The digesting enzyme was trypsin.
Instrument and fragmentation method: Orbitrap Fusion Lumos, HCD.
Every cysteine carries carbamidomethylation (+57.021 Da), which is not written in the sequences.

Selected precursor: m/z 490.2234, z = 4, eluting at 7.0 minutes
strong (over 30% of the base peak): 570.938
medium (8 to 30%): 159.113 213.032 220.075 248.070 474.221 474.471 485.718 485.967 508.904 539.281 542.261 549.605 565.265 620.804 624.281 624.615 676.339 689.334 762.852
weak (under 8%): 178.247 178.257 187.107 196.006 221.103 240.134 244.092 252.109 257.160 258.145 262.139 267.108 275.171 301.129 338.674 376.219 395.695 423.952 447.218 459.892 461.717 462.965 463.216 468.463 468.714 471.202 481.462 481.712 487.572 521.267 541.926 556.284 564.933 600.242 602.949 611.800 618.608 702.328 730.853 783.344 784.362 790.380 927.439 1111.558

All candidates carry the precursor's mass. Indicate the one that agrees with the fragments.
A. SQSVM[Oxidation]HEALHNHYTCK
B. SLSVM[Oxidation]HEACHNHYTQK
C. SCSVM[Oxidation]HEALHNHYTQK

C; SCSVM[Oxidation]HEALHNHYTQK.

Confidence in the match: 0.99
Fragment annotation: 275.171: y(2) +QK; 376.219: y(3) +T; 539.281: y(4) +Y; 676.339: y(5) +H; 338.674: y(5)^2+; 790.380: y(6) +N; 395.695: y(6)^2+; 927.439: y(7) +H; 1111.558: y(9) +AL; 556.284: y(9)^2+; 620.804: y(10)^2+ +E; 689.334: y(11)^2+ +H; 459.892: y(11)^3+; 762.852: y(12)^2+ +M[Oxidation]; 508.904: y(12)^3+; 541.926: y(13)^3+ +V; 570.938: y(14)^3+ +S; 624.281: y(15)^3+ +C; 468.463: y(15)^4+; 248.070: b(2) +SC; 257.160: y(2)-H2O; 258.145: y(2)-NH3; 521.267: y(4)-H2O; 611.800: y(10)-H2O^2+; 730.853: y(12)-CH4SO^2+; 220.075: a(2); 474.221: parent-CH4SO^4+; 485.718: parent-H2O^4+; 485.967: parent-NH3^4+; 159.113: int(SV-CO); 187.107: int(SV); 252.109: int(HN); 267.108: int(HE); 301.129: int(HY); 471.202: int(SVM[Oxidation]H); 468.714: y(15)^4+ M+1; 474.471: parent-CH4SO^4+ M+1; 542.261: y(13)^3+ M+1; 624.615: y(15)^3+ M+1